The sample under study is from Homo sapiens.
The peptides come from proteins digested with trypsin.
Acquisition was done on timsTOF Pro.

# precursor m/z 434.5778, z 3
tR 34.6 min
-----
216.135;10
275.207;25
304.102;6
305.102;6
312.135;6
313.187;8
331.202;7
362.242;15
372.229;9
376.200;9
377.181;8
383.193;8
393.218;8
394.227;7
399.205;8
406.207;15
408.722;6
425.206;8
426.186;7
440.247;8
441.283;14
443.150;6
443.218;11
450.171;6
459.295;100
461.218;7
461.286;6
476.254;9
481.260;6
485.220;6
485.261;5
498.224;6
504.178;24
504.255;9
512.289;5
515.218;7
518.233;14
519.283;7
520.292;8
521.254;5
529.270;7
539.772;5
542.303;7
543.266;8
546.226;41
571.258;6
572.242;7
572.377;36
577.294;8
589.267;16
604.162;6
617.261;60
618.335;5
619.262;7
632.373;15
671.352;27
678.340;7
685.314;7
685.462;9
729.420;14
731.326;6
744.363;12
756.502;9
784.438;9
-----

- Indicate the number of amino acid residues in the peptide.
  It has 11 residues.

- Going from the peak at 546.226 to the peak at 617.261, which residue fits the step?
  The match is alanine (A): gap 71.035, residue mass 71.037.

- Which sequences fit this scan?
  C[Propionamide]EEIAIIPSKK - 99%

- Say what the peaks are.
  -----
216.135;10 int SK
275.207;25 y(2)
304.102;6 b(2)
305.102;6 ?
312.135;6 ?
313.187;8 int PSK
331.202;7 ?
362.242;15 y(3)
372.229;9 ?
376.200;9 ?
377.181;8 ?
383.193;8 ?
393.218;8 ?
394.227;7 ?
399.205;8 ?
406.207;15 ?
408.722;6 ?
425.206;8 ?
426.186;7 ?
440.247;8 ?
441.283;14 y(4)-H2O
443.150;6 ?
443.218;11 int EEIA
450.171;6 ?
459.295;100 y(4)
461.218;7 ?
461.286;6 ?
476.254;9 ?
481.260;6 ?
485.220;6 ?
485.261;5 ?
498.224;6 ?
504.178;24 ?
504.255;9 ?
512.289;5 ?
515.218;7 ?
518.233;14 a(4)
519.283;7 ?
520.292;8 ?
521.254;5 ?
529.270;7 ?
539.772;5 ?
542.303;7 ?
543.266;8 ?
546.226;41 b(4)
571.258;6 ?
572.242;7 ?
572.377;36 y(5)
577.294;8 ?
589.267;16 a(5)
604.162;6 ?
617.261;60 b(5)
618.335;5 ?
619.262;7 ?
632.373;15 ?
671.352;27 ?
678.340;7 ?
685.314;7 ?
685.462;9 y(6)
729.420;14 ?
731.326;6 ?
744.363;12 ?
756.502;9 y(7)
784.438;9 ?
-----

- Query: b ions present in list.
  b2, b4 and b5.

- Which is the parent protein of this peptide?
  Small ribosomal subunit protein eS17 (RPS17, P08708), residues 35 to 45.